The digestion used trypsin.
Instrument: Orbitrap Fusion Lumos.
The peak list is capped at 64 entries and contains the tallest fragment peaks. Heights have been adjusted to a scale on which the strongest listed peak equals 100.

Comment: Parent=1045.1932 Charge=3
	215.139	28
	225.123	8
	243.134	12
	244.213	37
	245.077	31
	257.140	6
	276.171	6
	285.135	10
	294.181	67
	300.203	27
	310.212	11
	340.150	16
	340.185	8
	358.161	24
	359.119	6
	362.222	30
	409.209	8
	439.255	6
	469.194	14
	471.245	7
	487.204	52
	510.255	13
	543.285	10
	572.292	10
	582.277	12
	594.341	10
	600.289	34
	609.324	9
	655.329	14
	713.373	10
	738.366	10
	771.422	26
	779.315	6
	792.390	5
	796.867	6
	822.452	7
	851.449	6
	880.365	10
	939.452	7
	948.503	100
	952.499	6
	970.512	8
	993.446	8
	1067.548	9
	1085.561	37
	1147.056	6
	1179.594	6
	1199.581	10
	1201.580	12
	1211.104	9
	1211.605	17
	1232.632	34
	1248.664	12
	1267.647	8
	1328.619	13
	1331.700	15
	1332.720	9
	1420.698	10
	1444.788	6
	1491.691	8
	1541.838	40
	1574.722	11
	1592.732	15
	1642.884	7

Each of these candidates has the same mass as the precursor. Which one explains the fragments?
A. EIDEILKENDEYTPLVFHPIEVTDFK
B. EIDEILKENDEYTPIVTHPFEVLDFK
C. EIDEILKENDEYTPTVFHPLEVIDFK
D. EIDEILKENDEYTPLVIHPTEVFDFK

(A)
Ion matches (b and y): 30 for A, 23 for B, 21 for C and 23 for D.

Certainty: 0.99
Peak annotations:
- 215.139: a2
- 225.123: b2-H2O
- 243.134: b2
- 245.077: int. DE
- 257.140: int. FH-CO
- 276.171: y2-H2O
- 285.135: int. FH
- 294.181: y2
- 310.212: int. PLV
- 340.150: b3-H2O
- 340.185: int. PIE
- 358.161: b3
- 359.119: int. END
- 409.209: y3
- 439.255: int. PIEV
- 469.194: b4-H2O
- 471.245: int. IDEI
- 487.204: b4
- 510.255: y4
- 543.285: y9 2+
- 572.292: a5
- 582.277: b5-H2O
- 594.341: int. PLVFH
- 600.289: b5
- 609.324: y5
- 655.329: int. PIEVTD
- 713.373: b6
- 738.366: y6
- 771.422: y13 2+
- 796.867: b13 2+
- 851.449: y7
- 948.503: y8
- 952.499: b8-H2O
- 970.512: b8
- 1067.548: y9-H2O
- 1085.561: y9
- 1147.056: y19 2+
- 1199.581: b10
- 1211.104: y20 2+
- 1211.605: y20 2+ iso1
- 1232.632: y10
- 1267.647: y21 2+
- 1328.619: b11
- 1331.700: y11
- 1420.698: b24 2+
- 1444.788: y12
- 1491.691: b12
- 1541.838: y13
- 1574.722: b13-H2O
- 1592.732: b13
- 1642.884: y14